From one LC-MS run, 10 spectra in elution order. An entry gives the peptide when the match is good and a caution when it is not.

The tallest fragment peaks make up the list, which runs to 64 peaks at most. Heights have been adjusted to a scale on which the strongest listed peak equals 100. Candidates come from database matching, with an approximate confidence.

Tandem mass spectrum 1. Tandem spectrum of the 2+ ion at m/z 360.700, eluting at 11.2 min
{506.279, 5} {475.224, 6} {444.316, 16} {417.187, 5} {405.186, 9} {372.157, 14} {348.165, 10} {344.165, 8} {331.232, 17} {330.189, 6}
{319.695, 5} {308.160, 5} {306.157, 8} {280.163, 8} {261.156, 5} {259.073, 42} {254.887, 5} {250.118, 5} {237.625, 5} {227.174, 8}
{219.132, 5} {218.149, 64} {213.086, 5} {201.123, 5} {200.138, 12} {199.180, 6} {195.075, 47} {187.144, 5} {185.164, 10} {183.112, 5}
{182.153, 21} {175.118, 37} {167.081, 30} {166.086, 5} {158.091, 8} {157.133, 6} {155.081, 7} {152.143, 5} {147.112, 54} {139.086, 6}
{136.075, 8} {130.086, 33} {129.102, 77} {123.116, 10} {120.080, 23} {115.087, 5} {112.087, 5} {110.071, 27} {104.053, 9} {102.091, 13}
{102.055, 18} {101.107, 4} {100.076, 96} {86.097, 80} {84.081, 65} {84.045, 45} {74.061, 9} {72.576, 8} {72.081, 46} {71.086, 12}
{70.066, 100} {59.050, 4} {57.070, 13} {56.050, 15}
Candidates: unidentified
Observed mass: 719.385 Da

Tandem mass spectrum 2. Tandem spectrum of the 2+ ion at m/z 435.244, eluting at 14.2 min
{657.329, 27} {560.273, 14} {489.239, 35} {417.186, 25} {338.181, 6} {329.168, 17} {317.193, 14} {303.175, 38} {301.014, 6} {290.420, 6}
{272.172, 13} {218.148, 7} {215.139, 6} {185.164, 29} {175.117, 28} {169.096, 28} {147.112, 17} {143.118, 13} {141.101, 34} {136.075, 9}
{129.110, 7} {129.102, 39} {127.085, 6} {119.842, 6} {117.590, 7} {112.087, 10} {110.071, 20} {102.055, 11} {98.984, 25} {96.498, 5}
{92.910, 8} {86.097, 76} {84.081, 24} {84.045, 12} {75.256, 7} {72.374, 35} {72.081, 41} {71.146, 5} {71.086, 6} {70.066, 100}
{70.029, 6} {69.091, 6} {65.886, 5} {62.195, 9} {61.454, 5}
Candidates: unidentified
Observed mass: 868.473 Da

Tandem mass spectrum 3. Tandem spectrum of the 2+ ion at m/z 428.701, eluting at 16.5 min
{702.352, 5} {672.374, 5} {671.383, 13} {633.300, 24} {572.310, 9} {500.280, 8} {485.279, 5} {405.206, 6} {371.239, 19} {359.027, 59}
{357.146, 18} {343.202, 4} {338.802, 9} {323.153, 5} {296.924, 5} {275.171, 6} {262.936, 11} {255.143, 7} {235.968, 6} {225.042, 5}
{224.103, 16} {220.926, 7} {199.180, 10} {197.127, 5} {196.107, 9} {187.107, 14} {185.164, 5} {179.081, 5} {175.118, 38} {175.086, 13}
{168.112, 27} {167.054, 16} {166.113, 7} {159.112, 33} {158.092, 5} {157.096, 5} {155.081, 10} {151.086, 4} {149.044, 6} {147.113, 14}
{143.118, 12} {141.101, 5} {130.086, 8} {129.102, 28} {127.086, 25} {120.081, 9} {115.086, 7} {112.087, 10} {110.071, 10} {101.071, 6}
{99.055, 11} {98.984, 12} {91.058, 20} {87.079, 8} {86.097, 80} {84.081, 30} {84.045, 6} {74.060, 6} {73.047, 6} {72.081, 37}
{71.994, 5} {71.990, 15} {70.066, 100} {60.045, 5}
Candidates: no confident match
Observed mass: 855.387 Da

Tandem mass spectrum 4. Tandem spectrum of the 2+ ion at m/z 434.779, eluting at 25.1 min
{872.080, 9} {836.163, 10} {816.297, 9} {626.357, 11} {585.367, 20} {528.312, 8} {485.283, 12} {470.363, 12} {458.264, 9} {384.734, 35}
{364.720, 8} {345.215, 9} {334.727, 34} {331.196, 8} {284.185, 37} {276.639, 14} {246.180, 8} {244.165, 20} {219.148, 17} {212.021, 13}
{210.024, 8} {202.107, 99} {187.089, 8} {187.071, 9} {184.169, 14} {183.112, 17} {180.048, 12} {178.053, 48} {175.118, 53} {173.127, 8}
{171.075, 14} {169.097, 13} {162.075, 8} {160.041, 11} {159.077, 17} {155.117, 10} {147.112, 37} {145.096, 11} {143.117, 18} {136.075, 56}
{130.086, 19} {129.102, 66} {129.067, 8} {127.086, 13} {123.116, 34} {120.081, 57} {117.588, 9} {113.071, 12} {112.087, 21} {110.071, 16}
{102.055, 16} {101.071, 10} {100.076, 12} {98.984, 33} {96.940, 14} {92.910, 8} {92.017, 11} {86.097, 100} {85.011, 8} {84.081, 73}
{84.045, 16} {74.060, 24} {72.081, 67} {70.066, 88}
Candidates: no reliable match
Observed mass: 867.543 Da

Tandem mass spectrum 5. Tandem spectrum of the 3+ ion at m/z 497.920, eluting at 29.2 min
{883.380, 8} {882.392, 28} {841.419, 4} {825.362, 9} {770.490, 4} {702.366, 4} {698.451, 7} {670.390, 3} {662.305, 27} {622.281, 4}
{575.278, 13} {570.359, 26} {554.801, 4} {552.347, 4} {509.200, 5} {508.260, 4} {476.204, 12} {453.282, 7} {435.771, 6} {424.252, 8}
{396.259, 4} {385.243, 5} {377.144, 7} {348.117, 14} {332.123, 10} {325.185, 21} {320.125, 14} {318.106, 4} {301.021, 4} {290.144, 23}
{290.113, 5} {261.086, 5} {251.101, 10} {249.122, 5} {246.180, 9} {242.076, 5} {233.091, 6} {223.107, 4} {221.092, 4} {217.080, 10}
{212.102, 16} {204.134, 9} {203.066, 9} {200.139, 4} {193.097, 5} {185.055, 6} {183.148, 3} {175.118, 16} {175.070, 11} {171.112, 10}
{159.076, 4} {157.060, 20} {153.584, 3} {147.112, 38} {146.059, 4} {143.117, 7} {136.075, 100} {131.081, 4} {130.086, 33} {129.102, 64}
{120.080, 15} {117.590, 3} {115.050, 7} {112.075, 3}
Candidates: unidentified
Observed mass: 1490.738 Da

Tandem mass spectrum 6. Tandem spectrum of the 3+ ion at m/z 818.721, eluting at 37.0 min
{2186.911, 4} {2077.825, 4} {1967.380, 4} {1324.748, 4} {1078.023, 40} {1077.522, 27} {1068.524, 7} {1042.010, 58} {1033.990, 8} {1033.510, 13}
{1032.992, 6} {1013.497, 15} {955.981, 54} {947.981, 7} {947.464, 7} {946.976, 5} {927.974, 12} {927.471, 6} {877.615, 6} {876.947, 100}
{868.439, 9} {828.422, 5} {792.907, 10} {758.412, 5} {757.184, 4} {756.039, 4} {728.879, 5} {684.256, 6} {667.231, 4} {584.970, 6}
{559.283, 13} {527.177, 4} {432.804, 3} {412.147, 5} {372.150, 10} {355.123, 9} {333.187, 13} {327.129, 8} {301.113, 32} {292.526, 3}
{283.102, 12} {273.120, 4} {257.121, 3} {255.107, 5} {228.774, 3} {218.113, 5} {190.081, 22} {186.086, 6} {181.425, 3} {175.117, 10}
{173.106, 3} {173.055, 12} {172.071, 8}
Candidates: no reliable match
Observed mass: 2453.141 Da

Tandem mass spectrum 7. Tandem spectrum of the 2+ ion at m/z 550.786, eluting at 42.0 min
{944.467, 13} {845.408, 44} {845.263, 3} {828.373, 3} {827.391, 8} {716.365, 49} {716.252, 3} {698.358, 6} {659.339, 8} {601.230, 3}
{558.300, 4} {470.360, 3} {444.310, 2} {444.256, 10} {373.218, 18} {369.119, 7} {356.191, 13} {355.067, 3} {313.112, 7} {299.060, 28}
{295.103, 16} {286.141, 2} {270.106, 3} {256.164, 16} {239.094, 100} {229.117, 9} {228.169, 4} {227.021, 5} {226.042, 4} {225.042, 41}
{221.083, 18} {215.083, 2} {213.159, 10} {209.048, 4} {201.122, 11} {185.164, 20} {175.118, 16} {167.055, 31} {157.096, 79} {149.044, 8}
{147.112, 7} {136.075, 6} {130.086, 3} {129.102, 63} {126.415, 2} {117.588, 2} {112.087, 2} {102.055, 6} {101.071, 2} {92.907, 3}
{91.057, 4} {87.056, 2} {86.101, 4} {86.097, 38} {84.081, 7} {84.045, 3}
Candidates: not identified
Observed mass: 1099.557 Da

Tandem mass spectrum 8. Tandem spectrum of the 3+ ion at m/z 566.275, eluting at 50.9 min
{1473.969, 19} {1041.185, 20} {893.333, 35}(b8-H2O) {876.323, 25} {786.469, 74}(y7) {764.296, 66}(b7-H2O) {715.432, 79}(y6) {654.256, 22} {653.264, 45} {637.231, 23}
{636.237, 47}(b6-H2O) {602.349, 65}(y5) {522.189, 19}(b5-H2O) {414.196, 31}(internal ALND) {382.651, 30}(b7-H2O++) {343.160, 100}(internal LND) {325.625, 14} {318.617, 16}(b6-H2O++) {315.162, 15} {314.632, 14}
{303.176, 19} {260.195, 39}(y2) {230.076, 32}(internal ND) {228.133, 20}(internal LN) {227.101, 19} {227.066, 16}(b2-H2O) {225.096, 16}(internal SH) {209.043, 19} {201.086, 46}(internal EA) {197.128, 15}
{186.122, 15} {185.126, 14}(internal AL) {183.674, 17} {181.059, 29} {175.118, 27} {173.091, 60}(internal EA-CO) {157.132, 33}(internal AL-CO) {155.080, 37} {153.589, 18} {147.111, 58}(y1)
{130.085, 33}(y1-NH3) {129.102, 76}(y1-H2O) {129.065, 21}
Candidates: {"EDASHNQEALNDLLK": "90%"}
Intensity explained: 70% | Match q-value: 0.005 | Observed mass: 1695.803 Da | Stretches of unproven order: E1-E8, N11-L13

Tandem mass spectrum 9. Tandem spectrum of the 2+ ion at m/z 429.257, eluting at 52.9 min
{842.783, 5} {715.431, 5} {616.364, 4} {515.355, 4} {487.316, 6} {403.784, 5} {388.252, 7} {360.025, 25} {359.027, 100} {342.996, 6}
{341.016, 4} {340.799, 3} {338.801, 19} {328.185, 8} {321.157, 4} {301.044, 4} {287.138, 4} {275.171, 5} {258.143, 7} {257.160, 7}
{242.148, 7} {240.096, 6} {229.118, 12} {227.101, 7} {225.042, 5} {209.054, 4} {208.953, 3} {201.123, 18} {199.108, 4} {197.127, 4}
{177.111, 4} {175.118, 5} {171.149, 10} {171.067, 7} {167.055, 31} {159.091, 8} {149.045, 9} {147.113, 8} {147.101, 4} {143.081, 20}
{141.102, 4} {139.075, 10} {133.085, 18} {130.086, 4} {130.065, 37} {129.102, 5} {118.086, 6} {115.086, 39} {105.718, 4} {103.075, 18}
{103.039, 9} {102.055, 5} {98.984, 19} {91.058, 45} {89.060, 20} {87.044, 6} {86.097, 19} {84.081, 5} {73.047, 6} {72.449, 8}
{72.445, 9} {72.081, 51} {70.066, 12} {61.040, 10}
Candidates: no confident match
Observed mass: 856.499 Da

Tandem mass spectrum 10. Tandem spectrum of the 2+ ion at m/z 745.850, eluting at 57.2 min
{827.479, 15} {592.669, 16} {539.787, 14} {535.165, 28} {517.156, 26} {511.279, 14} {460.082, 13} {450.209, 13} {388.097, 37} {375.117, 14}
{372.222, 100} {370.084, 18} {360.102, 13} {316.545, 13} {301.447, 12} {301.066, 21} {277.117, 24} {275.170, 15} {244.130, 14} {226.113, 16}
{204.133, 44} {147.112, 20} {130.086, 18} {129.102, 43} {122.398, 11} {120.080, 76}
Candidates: no reliable match
Observed mass: 1489.685 Da

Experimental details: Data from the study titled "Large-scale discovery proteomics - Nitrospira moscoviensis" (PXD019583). The sample is from Nitrospira moscoviensis. Soluble proteins: bead/sonication lysis, TCA precipitation, urea, DTT/IAM, trypsin, high pH RP fractionation (8 fractions). Membranes: French press, ultracentrifugation, DDM solubilisation, LysC/trypsin/chymotrypsin digests, Oasis HLB. Nano-LC DDA on Q Exactive Plus, duplicate injections. The digesting enzyme was trypsin.